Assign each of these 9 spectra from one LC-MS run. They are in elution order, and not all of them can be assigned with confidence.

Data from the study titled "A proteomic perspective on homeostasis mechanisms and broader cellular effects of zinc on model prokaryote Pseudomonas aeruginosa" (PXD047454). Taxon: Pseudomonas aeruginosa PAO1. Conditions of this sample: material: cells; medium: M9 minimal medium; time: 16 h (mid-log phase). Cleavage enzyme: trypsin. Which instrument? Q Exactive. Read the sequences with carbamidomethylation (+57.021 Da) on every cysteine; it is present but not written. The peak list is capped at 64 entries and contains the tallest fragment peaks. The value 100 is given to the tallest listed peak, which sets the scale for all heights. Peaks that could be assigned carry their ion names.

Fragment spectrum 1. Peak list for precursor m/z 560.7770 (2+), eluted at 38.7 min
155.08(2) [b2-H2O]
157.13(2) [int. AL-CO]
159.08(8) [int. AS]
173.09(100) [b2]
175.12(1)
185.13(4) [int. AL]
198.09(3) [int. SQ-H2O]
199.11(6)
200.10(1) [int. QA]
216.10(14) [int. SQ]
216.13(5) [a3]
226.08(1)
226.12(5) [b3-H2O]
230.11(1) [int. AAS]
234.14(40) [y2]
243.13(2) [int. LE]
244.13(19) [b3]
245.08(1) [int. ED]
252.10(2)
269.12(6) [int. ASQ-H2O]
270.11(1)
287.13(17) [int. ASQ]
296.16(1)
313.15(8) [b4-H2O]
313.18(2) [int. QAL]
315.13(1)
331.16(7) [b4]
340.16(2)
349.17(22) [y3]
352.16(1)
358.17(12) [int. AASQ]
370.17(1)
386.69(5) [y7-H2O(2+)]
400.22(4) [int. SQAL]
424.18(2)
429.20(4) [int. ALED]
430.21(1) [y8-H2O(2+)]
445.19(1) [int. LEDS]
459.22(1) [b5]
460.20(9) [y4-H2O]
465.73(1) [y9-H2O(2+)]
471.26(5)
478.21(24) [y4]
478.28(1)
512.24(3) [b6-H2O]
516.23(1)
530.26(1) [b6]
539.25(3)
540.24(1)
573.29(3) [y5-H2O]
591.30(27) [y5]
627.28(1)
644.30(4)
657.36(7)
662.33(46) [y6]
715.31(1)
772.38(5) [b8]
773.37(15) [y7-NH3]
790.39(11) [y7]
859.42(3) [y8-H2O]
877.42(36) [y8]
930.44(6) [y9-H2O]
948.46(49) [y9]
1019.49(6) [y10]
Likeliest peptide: TAASQALEDSK
Reliability: 99%

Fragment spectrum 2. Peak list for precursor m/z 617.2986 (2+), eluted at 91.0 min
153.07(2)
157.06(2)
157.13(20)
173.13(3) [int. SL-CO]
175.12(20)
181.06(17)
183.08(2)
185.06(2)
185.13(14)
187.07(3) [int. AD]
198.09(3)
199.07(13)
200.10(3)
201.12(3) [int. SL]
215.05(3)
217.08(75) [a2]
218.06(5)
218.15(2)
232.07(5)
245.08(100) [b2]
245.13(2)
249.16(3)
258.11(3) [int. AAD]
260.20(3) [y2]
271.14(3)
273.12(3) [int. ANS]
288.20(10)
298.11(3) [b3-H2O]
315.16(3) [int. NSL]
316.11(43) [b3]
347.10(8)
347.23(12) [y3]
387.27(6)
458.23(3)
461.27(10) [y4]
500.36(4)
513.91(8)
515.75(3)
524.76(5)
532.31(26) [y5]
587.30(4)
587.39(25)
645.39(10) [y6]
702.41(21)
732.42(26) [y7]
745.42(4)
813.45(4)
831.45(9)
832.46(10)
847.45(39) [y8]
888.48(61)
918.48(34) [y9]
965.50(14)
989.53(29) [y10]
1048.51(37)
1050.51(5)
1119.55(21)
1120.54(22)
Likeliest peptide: DEAADSLANSLK
Reliability: 99%
Probably mixed in: IACGEDSLVLR [z=2] - y1 175.12, b2 185.13, y2 288.20, y3 387.27, y4 500.36, y5 587.39, y6 702.41, y8 888.48, y9 1048.51, y10 1119.55

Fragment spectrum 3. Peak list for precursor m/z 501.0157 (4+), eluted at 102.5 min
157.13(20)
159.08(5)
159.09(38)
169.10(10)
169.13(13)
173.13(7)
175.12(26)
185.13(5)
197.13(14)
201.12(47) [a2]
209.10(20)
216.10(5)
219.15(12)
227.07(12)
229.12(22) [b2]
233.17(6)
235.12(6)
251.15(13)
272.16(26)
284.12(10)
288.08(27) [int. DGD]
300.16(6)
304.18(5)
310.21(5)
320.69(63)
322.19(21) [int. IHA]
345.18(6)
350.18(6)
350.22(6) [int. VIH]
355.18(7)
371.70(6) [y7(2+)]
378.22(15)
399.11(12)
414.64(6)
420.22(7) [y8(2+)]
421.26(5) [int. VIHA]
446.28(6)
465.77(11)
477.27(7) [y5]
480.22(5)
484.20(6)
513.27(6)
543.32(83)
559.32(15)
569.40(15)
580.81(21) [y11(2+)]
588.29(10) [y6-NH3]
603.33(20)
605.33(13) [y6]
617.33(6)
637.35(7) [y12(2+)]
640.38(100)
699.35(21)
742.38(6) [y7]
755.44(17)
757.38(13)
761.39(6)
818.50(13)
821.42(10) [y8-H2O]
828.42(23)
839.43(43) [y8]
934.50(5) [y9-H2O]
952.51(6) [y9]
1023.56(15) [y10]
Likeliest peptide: VEDGDIVIHALPHQVSGSK
Reliability: 99%

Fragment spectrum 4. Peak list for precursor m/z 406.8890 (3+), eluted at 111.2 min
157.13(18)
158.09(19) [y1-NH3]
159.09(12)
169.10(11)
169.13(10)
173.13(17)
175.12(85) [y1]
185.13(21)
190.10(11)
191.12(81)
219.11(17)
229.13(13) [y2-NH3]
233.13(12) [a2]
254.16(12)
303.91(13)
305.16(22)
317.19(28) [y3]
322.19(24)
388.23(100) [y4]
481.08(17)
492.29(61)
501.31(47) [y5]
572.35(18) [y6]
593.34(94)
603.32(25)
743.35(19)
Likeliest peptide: M[Oxidation]LDSALALAAAR
Reliability: 90%

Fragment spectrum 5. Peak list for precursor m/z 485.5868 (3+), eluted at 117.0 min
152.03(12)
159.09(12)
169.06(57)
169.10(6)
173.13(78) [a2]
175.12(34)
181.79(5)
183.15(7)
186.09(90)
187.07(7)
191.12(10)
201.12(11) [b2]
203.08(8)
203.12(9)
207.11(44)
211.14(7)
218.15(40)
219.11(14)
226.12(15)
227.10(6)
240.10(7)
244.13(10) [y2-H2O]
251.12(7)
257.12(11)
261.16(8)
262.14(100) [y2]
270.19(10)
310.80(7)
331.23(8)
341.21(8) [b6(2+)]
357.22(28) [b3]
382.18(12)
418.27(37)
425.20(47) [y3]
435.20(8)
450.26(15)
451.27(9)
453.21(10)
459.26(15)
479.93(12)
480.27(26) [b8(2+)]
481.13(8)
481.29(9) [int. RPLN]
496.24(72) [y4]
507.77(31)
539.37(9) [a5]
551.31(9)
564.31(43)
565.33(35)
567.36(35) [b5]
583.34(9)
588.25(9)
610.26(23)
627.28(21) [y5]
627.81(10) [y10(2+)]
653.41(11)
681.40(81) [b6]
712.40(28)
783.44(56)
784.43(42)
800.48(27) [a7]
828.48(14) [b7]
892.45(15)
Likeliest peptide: TVRPLNFMAYDK
Reliability: 99%
Probably mixed in: GQAFFSLAK [z=2] - b2 186.09, y2 218.15, b3 257.12, y3 331.23, y4 418.27, y5 565.33, y6 712.40, y7 783.44

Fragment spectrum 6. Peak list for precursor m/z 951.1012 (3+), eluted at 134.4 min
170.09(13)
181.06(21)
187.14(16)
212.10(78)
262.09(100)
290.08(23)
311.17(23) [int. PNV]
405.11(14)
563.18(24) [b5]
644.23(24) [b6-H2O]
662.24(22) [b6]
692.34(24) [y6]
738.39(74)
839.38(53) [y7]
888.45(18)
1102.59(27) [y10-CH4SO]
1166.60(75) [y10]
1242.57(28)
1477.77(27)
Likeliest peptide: DGTCEVVQGDAENPNVTLIM[Oxidation]DSETLK
Reliability: 60%

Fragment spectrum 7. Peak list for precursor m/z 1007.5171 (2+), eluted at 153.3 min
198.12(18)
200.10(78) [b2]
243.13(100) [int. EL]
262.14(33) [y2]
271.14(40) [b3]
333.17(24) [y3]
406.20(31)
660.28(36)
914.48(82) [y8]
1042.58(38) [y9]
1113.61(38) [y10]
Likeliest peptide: AQAMEAWLAKPELLEADK
Reliability: 90%

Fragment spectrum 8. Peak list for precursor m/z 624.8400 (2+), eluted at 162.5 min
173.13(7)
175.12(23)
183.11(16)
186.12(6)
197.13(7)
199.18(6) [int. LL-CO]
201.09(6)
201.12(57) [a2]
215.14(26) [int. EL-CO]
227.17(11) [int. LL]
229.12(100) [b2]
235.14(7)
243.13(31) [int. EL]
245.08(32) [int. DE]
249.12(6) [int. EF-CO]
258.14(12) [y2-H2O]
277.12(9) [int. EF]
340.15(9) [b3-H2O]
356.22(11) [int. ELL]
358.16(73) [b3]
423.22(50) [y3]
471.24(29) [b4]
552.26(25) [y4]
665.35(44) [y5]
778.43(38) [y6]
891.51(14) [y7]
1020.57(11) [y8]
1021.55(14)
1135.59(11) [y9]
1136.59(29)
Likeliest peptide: LDELLLEFEK
Reliability: 99%

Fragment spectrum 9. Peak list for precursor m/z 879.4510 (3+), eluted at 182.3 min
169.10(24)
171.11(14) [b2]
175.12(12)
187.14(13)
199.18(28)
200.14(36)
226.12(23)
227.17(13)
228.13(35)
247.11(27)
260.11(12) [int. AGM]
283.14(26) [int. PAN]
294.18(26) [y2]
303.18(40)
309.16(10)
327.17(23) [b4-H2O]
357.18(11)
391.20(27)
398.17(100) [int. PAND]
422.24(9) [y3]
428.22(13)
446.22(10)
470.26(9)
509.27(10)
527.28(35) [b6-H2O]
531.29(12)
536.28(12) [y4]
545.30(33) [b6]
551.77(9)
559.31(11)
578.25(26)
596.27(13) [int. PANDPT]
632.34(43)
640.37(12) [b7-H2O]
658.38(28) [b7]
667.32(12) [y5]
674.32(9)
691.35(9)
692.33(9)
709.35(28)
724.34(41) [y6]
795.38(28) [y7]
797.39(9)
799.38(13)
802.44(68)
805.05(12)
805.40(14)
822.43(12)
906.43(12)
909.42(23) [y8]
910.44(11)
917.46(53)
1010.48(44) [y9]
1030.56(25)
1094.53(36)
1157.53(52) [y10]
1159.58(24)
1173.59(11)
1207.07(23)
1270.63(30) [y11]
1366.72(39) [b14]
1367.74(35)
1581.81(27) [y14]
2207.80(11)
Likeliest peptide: VASSSLIPANDPTLLFTNAGMNQFK
Reliability: 99%